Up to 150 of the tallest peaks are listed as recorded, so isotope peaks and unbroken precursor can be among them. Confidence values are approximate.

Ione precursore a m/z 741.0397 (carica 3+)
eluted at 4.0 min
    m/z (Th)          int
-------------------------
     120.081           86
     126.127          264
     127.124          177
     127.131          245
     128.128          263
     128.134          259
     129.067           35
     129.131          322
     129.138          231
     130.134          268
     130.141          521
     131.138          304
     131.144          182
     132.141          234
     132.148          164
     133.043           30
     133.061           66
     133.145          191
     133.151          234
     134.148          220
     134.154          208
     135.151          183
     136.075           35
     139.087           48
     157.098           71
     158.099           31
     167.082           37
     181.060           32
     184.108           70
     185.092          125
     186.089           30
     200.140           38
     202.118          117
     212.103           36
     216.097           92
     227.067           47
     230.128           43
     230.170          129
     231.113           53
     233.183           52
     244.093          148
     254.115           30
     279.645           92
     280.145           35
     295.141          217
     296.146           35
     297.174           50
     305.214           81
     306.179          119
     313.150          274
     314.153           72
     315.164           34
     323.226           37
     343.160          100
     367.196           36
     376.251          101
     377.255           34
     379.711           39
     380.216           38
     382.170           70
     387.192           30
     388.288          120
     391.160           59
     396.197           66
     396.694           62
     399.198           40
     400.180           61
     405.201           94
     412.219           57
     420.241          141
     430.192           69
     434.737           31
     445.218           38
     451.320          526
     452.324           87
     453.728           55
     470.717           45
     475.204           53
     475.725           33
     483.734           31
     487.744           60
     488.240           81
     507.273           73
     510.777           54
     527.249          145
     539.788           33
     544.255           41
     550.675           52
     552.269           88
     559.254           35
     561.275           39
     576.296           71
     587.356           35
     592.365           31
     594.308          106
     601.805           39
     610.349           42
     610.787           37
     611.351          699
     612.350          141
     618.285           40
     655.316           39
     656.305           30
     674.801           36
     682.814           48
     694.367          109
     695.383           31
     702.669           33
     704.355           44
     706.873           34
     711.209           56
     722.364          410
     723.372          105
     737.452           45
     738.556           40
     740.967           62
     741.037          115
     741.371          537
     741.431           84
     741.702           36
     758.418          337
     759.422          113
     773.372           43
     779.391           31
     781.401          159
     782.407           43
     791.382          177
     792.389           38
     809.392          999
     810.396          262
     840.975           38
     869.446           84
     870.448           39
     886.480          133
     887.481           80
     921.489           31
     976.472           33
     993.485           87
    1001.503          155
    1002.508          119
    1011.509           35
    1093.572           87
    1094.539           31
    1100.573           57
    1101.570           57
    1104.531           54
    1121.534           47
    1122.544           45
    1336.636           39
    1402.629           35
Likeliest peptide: [TMTpro]-DSSQSPSQVDQFC[Carbamidomethyl]K[TMTpro], 0.99
Modifications: a TMTpro tag on the N-terminus, carbamidomethylation on C13 and a TMTpro tag on K14; Formula: C81[13C]14H151N21[15N]4O33S; Calculated monoisotopic mass: 2220.0978 Da; Intensity explained: 74%; Cleavages seen: 12 of 13; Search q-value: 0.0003; Neutral mass: 2220.097 Da; Residues whose order the peaks leave open: P6-S7
Annotated peaks: 120.081 -> F immonium | 126.127 -> tag reporter | 127.124 -> tag reporter | 127.131 -> tag reporter | 128.128 -> tag reporter | 128.134 -> tag reporter | 129.131 -> tag reporter | 129.138 -> tag reporter | 130.134 -> tag reporter | 130.141 -> tag reporter | 131.138 -> tag reporter | 131.144 -> tag reporter | 132.141 -> tag reporter | 132.148 -> tag reporter | 133.043 -> C(cam) immonium | 133.145 -> tag reporter | 133.151 -> tag reporter | 134.148 -> tag reporter | 134.154 -> tag reporter | 135.151 -> tag reporter | 157.098 -> int SP-CO | 167.082 -> int SP-H2O | 185.092 -> int SP | 216.097 -> int SQ | 244.093 -> int DQ | 295.141 -> int QSP-H2O | 296.146 -> int QSP-H2O iso1 | 305.214 -> tag ion | 306.179 -> y2(2+) | 313.150 -> int QSP | 314.153 -> int QSP iso1 | 315.164 -> int SQV | 343.160 -> int QVD | 379.711 -> y3(2+) | 380.216 -> y3(2+) iso1 | 391.160 -> int DQF | 400.180 -> int SQSP | 412.219 -> int PSQV | 420.241 -> b1 | 430.192 -> int SQVD | 451.320 -> y1 | 452.324 -> y1 iso1 | 507.273 -> b2 | 527.249 -> int PSQVD | 576.296 -> b3-H2O | 594.308 -> b3 | 611.351 -> y2 | 612.350 -> y2 iso1 | 694.367 -> a4 | 704.355 -> b4-H2O | 722.364 -> b4 | 723.372 -> b4 iso1 | 741.037 -> prec(3+) | 758.418 -> y3 | 759.422 -> y3 iso1 | 781.401 -> a5 | 782.407 -> a5 iso1 | 791.382 -> b5-H2O | 792.389 -> b5-H2O iso1 | 809.392 -> b5 | 810.396 -> b5 iso1 | 869.446 -> y4-NH3 | 870.448 -> y4-NH3 iso1 | 886.480 -> y4 | 887.481 -> y4 iso1 | 993.485 -> b7 | 1001.503 -> y5 | 1002.508 -> y5 iso1 | 1100.573 -> y6 | 1101.570 -> y6 iso1 | 1121.534 -> b8 | 1122.544 -> b8 iso1

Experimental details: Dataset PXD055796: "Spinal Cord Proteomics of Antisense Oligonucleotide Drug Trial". Source species: Homo sapiens. The sample: run type: fraction series; material: spinal cord tissue; extract: high-pH reversed-phase peptide fraction; fraction: 62. Cleaved with trypsin. MS2 spectra: HCD, acquired on Orbitrap Astral.